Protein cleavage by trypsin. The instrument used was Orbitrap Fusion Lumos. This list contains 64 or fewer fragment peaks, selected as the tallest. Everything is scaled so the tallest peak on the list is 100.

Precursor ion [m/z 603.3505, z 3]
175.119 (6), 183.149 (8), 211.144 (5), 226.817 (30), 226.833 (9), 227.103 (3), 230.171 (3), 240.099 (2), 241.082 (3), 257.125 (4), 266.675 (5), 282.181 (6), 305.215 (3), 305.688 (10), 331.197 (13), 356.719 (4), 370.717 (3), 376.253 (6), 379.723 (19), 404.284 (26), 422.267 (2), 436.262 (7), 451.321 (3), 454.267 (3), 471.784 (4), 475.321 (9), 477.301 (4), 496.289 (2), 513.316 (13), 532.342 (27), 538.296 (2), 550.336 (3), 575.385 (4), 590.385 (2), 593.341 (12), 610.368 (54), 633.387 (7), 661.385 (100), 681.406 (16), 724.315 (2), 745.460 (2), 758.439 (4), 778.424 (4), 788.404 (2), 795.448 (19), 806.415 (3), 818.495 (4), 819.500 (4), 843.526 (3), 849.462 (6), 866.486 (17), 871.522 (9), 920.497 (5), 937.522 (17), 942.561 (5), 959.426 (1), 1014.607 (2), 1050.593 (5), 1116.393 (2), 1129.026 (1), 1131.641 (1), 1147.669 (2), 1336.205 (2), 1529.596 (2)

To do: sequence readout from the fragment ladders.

The neutral mass of the precursor (m/z 603.3505, 3+) is 1807.030 Da.

For the y series, read from the C-terminus and start from water plus a proton (19.018):
y1 175.119: +156.101 = R
y 513.316: +338.197 = unidentified residues
y 610.368: +97.052 = P
y 681.406: +71.038 = A
y 795.448: +114.042 = N
y 866.486: +71.038 = A
y 937.522: +71.036 = A
y 1147.669: +210.147 = a gap, perhaps L/I + P
From the last y ion up to MH+: 660.37 = unidentified residues

We read the b series from the N-terminus, starting from a proton (1.007):
b1 404.284: +403.277 = V with the terminal +304.21
b2 532.342: +128.058 = Q
b3 661.385: +129.043 = E
b4 758.439: +97.054 = P
b5 871.522: +113.083 = L/I
b6 942.561: +71.039 = A

These steps get as far as [+304.2071]-VQEPLAANAP<gap 338.197>R, leaving the gaps open. L = Leu or Ile.

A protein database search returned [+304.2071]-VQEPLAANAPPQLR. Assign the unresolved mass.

PQL weighs 338.195, for the gap of 338.197.
Total: 1807.028 Da calculated, 1807.030 Da from the precursor.

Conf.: very strong, 99%
Interpreted peaks: 175.119 [y1], 183.149 [internal PL-CO], 211.144 [internal PL], 227.103 [internal EP], 257.125 [internal AAN], 282.181 [internal PLA], 305.215 [whole tag], 305.688 [y5++], 404.284 [b1], 496.289 [y4-NH3], 513.316 [y4], 532.342 [b2], 538.296 [internal PLAANA], 593.341 [y5-NH3], 610.368 [y5], 633.387 [a3], 661.385 [b3], 681.406 [y6], 758.439 [b4], 778.424 [y7-NH3], 795.448 [y7], 843.526 [a5], 849.462 [y8-NH3], 866.486 [y8], 871.522 [b5], 920.497 [y9-NH3], 937.522 [y9], 942.561 [b6], 1147.669 [y11]